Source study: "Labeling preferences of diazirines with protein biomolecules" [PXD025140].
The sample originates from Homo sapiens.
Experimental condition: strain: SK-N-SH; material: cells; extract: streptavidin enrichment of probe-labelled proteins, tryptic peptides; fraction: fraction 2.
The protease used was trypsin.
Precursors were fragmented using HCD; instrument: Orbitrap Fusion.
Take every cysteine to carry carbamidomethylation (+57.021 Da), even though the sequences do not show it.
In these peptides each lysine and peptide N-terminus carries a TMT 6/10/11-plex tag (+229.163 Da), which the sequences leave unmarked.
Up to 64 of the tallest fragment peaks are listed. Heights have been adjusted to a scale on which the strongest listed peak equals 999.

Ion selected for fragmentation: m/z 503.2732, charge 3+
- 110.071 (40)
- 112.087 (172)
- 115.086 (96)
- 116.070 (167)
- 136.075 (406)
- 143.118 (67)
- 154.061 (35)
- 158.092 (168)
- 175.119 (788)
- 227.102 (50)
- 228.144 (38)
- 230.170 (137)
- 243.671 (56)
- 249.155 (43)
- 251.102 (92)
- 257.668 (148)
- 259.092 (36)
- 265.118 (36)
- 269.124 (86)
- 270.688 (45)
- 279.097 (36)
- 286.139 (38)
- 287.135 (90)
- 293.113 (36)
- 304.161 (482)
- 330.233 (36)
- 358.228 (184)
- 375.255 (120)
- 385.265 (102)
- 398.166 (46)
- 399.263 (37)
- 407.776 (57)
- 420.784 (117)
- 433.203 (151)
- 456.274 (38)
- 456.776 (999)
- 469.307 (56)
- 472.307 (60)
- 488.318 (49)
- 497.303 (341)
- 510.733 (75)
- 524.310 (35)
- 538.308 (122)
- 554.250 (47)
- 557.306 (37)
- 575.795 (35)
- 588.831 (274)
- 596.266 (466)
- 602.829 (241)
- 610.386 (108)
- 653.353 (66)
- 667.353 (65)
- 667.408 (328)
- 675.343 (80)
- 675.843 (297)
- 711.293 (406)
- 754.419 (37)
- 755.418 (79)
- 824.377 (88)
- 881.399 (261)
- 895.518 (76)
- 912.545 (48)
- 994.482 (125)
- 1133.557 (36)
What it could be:
* QRLGLDYEER, 0.99
PTMs: only the fixed ones; Error: -1.0 ppm; Backbone bonds with an ion: 9 of 9; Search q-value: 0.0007; From protein: Prohibitin-2 (PHB2, Q99623); Protein positions: 122-131; Organism: Homo sapiens; Observed mass: 1506.798 Da
Matched peaks: 175.119: y1, 304.161: y2, 433.203: y3, 596.266: y4, 711.293: y5, 824.377: y6, 881.399: y7, 994.482: y8, 575.795: y9++, 358.228: b1, 257.668: b2++, 399.263: b5++, 912.545: b6, 456.776: b6++, 538.308: b7++, 602.829: b8++, 667.353: b9++, 158.092: y1-NH3, 287.135: y2-NH3, 1133.557: y9-NH3, 497.303: b2-NH3, 249.155: b2-NH3++, 610.386: b3-NH3, 667.408: b4-NH3, 895.518: b6-NH3, 330.233: a1, 251.102: int DY-CO, 259.092: int EE, 265.118: int YE-CO, 279.097: int DY, 286.139: int GLD, 293.113: int YE, 112.087: immonium R-NH3, 136.075: immonium Y, 230.170: whole tag